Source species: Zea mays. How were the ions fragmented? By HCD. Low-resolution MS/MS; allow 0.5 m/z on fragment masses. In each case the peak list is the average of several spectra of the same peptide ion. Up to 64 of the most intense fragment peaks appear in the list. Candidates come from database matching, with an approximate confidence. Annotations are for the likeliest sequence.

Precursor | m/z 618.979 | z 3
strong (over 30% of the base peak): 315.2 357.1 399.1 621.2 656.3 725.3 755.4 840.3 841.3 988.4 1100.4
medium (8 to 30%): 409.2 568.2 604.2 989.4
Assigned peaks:
mz,ion
725.3,y6+
840.3,y7+ +D
1100.4,y9+ +LF
357.1,b3+ +EKV
656.3,b6+ +NNA
755.4,b7+ +V
568.2,b5-NH3+
841.3,y7+ isotope
Match: EKVNNAVLFDQATYDK, probability 90%
Molecular formula: C82H127N21O28